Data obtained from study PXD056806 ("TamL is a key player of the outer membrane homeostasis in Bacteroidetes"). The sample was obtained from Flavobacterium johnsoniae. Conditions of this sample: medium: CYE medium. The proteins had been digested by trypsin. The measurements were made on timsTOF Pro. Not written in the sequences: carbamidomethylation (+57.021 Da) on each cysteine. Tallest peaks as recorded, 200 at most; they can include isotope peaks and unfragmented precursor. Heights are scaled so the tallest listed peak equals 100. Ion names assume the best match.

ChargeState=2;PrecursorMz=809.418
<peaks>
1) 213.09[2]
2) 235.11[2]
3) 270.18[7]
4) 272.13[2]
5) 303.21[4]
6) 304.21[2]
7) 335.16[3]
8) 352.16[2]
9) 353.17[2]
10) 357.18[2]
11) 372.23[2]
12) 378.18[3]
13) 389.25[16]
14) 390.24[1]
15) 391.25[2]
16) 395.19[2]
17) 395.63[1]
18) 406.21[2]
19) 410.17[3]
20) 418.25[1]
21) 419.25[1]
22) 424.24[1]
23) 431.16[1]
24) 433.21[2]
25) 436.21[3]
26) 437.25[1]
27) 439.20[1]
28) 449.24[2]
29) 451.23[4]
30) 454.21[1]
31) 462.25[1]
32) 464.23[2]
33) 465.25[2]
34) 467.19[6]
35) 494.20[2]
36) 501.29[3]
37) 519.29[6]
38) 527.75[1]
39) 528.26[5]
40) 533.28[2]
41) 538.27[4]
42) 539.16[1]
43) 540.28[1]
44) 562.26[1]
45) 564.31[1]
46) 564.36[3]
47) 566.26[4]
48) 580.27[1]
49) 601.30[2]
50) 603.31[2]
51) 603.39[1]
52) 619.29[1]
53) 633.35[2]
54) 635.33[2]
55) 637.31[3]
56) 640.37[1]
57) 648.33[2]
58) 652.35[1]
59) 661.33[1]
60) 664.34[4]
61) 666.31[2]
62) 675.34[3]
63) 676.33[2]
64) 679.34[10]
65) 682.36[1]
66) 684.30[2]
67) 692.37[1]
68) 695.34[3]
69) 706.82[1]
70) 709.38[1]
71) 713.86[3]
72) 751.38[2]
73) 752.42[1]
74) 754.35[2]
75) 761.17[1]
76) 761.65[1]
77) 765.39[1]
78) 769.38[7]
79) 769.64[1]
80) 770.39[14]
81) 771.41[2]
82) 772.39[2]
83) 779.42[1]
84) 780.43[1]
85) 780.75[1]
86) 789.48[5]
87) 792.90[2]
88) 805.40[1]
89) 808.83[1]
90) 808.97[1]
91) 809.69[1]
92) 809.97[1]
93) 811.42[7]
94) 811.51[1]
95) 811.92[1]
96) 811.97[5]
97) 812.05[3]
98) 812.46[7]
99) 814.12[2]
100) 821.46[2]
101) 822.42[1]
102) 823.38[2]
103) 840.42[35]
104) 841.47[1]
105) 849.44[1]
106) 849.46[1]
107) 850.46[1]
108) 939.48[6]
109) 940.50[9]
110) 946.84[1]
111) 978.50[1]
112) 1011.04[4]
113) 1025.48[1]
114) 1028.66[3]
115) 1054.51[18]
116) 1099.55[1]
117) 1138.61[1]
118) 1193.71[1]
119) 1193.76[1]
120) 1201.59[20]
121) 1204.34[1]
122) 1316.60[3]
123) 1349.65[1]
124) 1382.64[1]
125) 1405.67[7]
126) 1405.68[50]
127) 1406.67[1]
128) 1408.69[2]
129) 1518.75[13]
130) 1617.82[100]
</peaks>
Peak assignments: 270.18 b3+, 303.21 y2+, 352.16 int. GFF, 410.17 int. FFD, 433.21 int. FDVA, 467.19 int. GFFD, 519.29 y4+, 564.31 b5+, 601.30 y10++, 661.33 b6-H2O+, 664.34 y5-H2O+, 666.31 y11-NH3++, 679.34 b6+, 682.36 y5+, 751.38 y6-H2O+, 769.38 y6+, 821.46 a8+, 840.42 y7+, 849.44 b8+, 939.48 y8+, 1054.51 y9+, 1099.55 b10+, 1201.59 y10+, 1405.68 y12+, 1406.67 y12+ isotope, 1518.75 y13+, 1617.82 parent+
Sequence: VIGFFDVASYSEKR, almost certain, 99%
Mods: none
Chemical formula: C75H112N18O22
Cleavages seen: 11 of 13
Species: Flavobacterium johnsoniae
Observed mass: 1616.821 Da
Residues the ladder does not order: S11-E12, K13-R14